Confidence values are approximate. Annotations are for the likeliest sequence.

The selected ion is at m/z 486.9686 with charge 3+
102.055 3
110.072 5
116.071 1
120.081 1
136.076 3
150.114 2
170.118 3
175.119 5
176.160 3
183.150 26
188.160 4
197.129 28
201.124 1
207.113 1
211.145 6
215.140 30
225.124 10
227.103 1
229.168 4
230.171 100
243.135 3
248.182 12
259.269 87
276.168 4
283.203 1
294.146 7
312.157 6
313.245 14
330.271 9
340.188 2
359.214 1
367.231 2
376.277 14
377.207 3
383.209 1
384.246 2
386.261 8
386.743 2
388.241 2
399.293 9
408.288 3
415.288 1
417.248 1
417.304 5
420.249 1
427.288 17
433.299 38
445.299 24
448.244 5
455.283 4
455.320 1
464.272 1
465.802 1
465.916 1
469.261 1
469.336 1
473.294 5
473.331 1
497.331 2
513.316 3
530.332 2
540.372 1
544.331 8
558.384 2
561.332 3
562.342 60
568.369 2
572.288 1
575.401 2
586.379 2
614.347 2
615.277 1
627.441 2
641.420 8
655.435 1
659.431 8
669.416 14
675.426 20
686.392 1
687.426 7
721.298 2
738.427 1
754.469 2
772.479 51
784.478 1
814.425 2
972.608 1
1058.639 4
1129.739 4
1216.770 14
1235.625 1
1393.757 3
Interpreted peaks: 376.277 -> y(1) +K[TMT6plex]; 433.299 -> y(2) +G; 562.342 -> y(3) +E; 675.426 -> y(4) +I; 772.479 -> y(5) +P; 386.743 -> y(5)^2+; 1129.739 -> y(6) +K[TMT6plex]; 1216.770 -> y(7) +S; 243.135 -> b(2) +EI; 687.426 -> b(4) +SK[TMT6plex]; 784.478 -> b(5) +P; 415.288 -> y(2)-18; 544.331 -> y(3)-18; 754.469 -> y(5)-18; 225.124 -> b(2)-18; 312.157 -> b(3)-18; 669.416 -> b(4)-18; 102.055 -> a(1); 215.140 -> a(2); 659.431 -> a(4); 340.188 -> internal PIE; 540.372 -> internal ISK[TMT6plex]-18; 558.384 -> internal ISK[TMT6plex]; 655.435 -> internal ISK[TMT6plex]P; 230.171 -> cleaved tag
What it could be:
- EISK[TMT6plex]PIEGK[TMT6plex] | confident, 99%
Modifications: a TMT 6/10/11-plex tag on K4 and a TMT 6/10/11-plex tag on K9; Molecular formula: C60[13C]8H117N13[15N]2O19; Theoretical neutral mass: 1457.8859 Da; Precursor mass error: -1.3 ppm; Explained intensity: 52%; Cleavages seen: 7 of 8; Order taken from the database: E1-I2

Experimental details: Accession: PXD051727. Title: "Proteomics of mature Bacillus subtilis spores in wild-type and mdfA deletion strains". Origin (species): Bacillus subtilis PY79. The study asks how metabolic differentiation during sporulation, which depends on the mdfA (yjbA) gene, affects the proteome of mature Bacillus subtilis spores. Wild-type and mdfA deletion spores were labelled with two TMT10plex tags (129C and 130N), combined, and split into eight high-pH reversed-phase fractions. Experimental condition: strain: PY79; material: mature spores; extract: high pH reversed-phase peptide fraction; fraction: 3. Proteins were subjected to digestion with trypsin. Data were collected on Orbitrap Fusion.